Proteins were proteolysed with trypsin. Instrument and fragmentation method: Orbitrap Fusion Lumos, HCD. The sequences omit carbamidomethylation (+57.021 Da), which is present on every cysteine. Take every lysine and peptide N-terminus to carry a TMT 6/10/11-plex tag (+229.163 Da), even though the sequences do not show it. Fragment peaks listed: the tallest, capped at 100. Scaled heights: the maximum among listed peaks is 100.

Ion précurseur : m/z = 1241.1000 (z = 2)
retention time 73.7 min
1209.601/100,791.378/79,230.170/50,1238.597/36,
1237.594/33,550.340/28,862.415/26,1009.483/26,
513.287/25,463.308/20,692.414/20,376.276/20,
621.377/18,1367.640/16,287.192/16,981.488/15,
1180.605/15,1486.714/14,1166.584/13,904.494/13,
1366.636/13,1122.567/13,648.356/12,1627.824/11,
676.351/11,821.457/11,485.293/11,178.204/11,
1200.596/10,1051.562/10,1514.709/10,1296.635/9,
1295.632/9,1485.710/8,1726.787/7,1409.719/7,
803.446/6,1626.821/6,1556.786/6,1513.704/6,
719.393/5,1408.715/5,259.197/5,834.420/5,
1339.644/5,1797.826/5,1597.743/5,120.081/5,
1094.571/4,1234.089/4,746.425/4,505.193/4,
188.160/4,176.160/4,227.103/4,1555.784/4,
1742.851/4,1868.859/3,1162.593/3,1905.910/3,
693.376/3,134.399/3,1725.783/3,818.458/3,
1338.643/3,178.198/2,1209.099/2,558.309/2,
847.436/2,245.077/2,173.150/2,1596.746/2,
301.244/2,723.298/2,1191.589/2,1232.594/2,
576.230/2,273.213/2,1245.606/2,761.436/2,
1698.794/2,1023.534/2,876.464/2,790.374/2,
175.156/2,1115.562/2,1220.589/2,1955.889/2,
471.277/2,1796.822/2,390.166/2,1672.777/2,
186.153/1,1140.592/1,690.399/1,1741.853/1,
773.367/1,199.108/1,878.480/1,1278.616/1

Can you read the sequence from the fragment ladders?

Precursor record: m/z 1241.1000 | charge 2+ | neutral mass 2480.185 Da.

y ions, from the C-terminus, starting at water plus a proton (19.018):
y1 376.276: +357.258 = K(+229.16)
y2 463.308: +87.032 = S
y3 550.340: +87.032 = S
y4 621.377: +71.037 = A
y5 692.414: +71.037 = A
y6 821.457: +129.043 = E
y8 1115.562: +294.105 = a gap, perhaps F + M(+15.99), or M + Y
Going from the last y ion to the whole peptide (MH+): 1365.63 = an open gap

b ions: N-terminus first, starting mass one proton (1.007):
b1 287.192: +286.185 = G with the terminal +229.16
b3 513.287: +226.095 = a gap, perhaps E + P
b4 676.351: +163.064 = Y
b5 791.378: +115.027 = D
b6 862.415: +71.037 = A
b7 1009.483: +147.068 = F
b8 1122.567: +113.084 = L/I
b9 1237.594: +115.027 = D
b10 1366.636: +129.042 = E
b11 1513.704: +147.068 = F

Joining the ladders at b 1513.704 and y 821.457: 147.04 = M(+15.99)

The steps fix G[226.095]YDAFLDEFM[+15.9949]EAASSK, where a mass stands for residues that they leave open. I and L are not distinguished.

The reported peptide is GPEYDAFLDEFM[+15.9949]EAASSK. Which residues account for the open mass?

226.095 = PE (calculated 226.095)
The whole peptide comes to 2480.182 Da, against 2480.185 measured.

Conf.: high, 99%
Labelled peaks: 1209.601 = a9, 791.378 = b5, 230.170 = cleaved tag, 1238.597 = b9 iso1, 1237.594 = b9, 550.340 = y3, 862.415 = b6, 1009.483 = b7, 513.287 = b3, 463.308 = y2, 692.414 = y5, 376.276 = y1, 621.377 = y4, 1367.640 = b10 iso1, 287.192 = b1, 981.488 = a7, 1180.605 = y9-CH4SO, 904.494 = y7-CH4SO, 1366.636 = b10, 1122.567 = b8, 648.356 = a4, 1627.824 = y13-CH4SO iso1, 676.351 = b4, 821.457 = y6, 485.293 = a3, 1051.562 = y8-CH4SO, 1514.709 = b11 iso1, 1296.635 = y10-CH4SO iso1, 1295.632 = y10-CH4SO, 1485.710 = a11, 1409.719 = y11-CH4SO iso1, 803.446 = y6-H2O, 1626.821 = y13-CH4SO, 1556.786 = y12-CH4SO iso1, 1513.704 = b11, 1408.715 = y11-CH4SO, 259.197 = a1, 834.420 = a6, 120.081 = F immonium, 1094.571 = a8, 505.193 = internal PEYD, 227.103 = internal PE, 1555.784 = y12-CH4SO, 1725.783 = b13-CH4SO, 1338.643 = a10, 1209.099 = prec-CH4SO++, 245.077 = internal DE, 1596.746 = b12-CH4SO, 723.298 = internal PEYDAF, 1232.594 = prec-NH3++, 576.230 = internal PEYDA, 1115.562 = y8, 1796.822 = b14-CH4SO, 390.166 = internal PEY, 1741.853 = y14-CH4SO, 773.367 = b5-H2O, 199.108 = internal PE-CO